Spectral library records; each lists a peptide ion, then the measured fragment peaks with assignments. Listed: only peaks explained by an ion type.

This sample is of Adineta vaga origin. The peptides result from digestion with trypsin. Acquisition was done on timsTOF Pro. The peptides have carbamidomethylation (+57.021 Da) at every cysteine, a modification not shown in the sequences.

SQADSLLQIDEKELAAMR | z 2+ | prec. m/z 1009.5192
216.100 339 b2
306.163 336 y2
377.199 386 y3
402.163 621 b4
471.178 254 b5-18
489.195 507 b5
561.315 805 y5
584.266 940 b6-18
602.276 774 b6
652.334 298 y11(2+)
672.363 344 y6-18
687.365 606 a7
690.353 660 y6
697.345 329 b7-18
700.355 228 y12-17(2+)
715.352 551 b7
800.429 308 y7-18
808.937 176 y14(2+)
809.434 199 y14(2+) 13C
843.419 875 b8
866.444 311 y15(2+)
930.480 171 y8-17
1000.515 525 prec-18(2+)
1000.997 215 prec-17(2+)
1062.520 999 y9
1071.521 251 b10
1175.608 593 y10
1303.673 895 y11
P(correct): 99%

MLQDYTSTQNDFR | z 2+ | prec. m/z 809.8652
217.137 74 a2
244.093 32 int. QD
245.134 72 b2
322.185 109 y2
357.179 70 int. LQD
373.190 96 b3
407.157 65 int. QDY
437.216 45 y3
488.216 374 b4
551.259 219 y4
623.290 147 a5
633.274 30 b5-18
651.283 148 b5
662.290 32 y5-17
678.795 239 y11-18(2+)
679.312 599 y5
687.803 321 y11(2+)
734.318 63 b6-18
735.342 33 y12-18(2+)
744.348 54 y12(2+)
752.329 102 b6
780.367 308 y6
800.858 152 prec-18(2+)
850.377 51 y7-17
867.397 876 y7
950.439 32 y8-18
968.445 999 y8
1131.505 417 y9
1246.532 410 y10
1297.543 31 b11
1357.573 52 y11-17
1374.593 199 y11
P(correct): 99%

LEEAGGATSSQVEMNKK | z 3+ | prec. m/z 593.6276
215.140 196 a2
243.135 480 b2
275.206 129 y2
372.176 359 b3
389.251 499 y3
443.218 199 b4
482.231 134 b5-18
520.292 146 y4
525.768 310 y9(2+)
557.256 160 b6
567.291 136 y10-18(2+)
576.291 369 y10(2+)
611.809 162 y11(2+)
631.318 163 y5-18
640.322 162 y12(2+)
649.338 690 y5
659.826 131 y13-18(2+)
668.834 846 y13(2+)
695.343 117 y14-18(2+)
704.350 999 y14(2+)
748.403 878 y6
759.863 200 y15-18(2+)
768.875 576 y15(2+)
824.386 263 y16-18(2+)
833.394 350 y16(2+)
833.898 498 y16(2+) 13C
859.436 126 y7-17
876.466 351 y7
885.393 119 b10-18
963.494 762 y8
1050.527 667 y9
1151.569 310 y10
1336.657 145 y13
P(correct): 99%

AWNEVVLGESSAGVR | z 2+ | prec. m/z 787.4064
244.093 39 int. NE
258.123 152 b2
331.208 32 y3
343.163 64 int. NEV
372.171 84 b3
402.243 42 y4
430.170 38 int. WNE
442.226 51 int. NEVV
473.216 67 a4
484.184 124 b4-17
489.280 40 y5
501.215 340 b4
529.242 29 int. WNEV
576.314 110 y6
583.258 85 b5-17
600.281 239 b5
682.324 85 b6-17
699.342 108 b6
705.355 138 y7
762.374 999 y8
812.432 36 b7
869.451 52 b8
875.458 593 y9
974.527 760 y10
1073.580 240 y11
1202.641 62 y12
1316.679 34 y13
1317.682 47 y13 13C
P(correct): 99%

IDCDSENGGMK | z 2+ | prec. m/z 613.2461
201.125 89 a2
276.066 94 int. DC
363.097 61 int. CDS
389.147 80 b3
392.197 217 y4
490.186 69 y9-18(2+)
490.682 63 y9-17(2+)
499.189 366 y9(2+)
506.240 287 y5
556.703 63 y10(2+)
604.243 33 prec-18(2+)
604.746 34 prec-18(2+) 13C
618.259 101 y6-17
635.287 215 y6
705.283 70 y7-17
720.241 36 b6
722.313 844 y7
819.329 37 y8-18
837.342 806 y8
979.362 35 y9-18
980.348 63 y9-17
997.372 885 y9
1094.381 103 y10-18
1095.383 128 y10-17
1112.402 999 y10
P(correct): 99%

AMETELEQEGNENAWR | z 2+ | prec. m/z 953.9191
332.128 90 b3
344.175 34 y2-17
361.200 138 y2
415.164 45 b4-18
432.235 168 y3
433.179 161 b4
534.226 50 a5
544.207 215 b5-18
546.277 223 y4
562.223 228 b5
647.310 126 a6
657.293 166 b6-18
675.306 758 b6
737.829 55 y12(2+)
772.331 35 y6-17
776.349 129 a7
786.334 83 b7-18
788.360 126 y13(2+)
788.857 157 y13(2+) 13C
789.365 200 y6
804.348 408 b7
846.383 999 y7
852.884 127 y14(2+)
914.390 37 b8-18
915.378 46 b8-17
932.407 333 b8
944.908 158 prec-18(2+)
945.412 708 prec-17(2+)
958.420 34 y8-17
975.432 318 y8
1043.431 43 b9-18
1061.445 336 b9
1085.488 32 y9-18
1086.458 94 y9-17
1103.487 458 y9
1232.532 507 b11
1345.618 152 y11
1474.664 35 y12
P(correct): 99%